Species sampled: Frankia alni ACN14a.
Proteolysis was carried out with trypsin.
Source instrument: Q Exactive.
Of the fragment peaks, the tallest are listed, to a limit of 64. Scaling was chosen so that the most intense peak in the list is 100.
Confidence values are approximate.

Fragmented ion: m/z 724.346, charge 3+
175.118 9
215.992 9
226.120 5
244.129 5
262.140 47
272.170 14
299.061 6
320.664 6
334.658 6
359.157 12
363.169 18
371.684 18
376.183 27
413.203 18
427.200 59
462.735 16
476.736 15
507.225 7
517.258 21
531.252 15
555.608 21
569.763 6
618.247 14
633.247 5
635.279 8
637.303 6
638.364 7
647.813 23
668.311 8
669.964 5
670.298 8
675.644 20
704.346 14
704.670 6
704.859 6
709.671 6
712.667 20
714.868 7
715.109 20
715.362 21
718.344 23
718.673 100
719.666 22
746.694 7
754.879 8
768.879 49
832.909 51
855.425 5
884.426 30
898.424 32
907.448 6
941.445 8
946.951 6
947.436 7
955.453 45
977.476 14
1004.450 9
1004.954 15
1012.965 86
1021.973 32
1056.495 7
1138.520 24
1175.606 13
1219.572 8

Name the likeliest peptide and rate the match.
RGESTHGQVADRIEQMNDK (0.99)

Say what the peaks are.
718.673 = prec-NH3^3, 1012.965 = b18^2, 427.200 = b8^2, 832.909 = b15^2, 768.879 = b14^2, 262.140 = y2, 955.453 = b17^2, 898.424 = b16^2, 376.183 = y3, 1138.520 = b11, 647.813 = b12^2, 718.344 = prec-H2O^3, 517.258 = y8^2, 363.169 = b7^2, 531.252 = b5, 476.736 = b9^2, 1004.954 = b18-NH3^2 iso1, 704.346 = b13^2, 618.247 = y5-NH3, 359.157 = y3-NH3, 1004.450 = b18-NH3^2, 1219.572 = y10, 668.311 = b6, 635.279 = y5, 507.225 = y4, 569.763 = b11^2, 946.951 = b17-NH3^2, 334.658 = b6^2, 244.129 = y2-H2O

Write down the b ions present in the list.
b5, b6, b7, b8, b9, b11, b12, b13, b14, b15, b16, b17 and b18.

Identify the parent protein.
Transcriptional regulator (FRAAL0711, Q0RSS5), residues 93 to 111.

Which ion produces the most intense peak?
Assignment for m/z 718.673: prec-NH3^3, i.e. the whole peptide after loss of ammonia.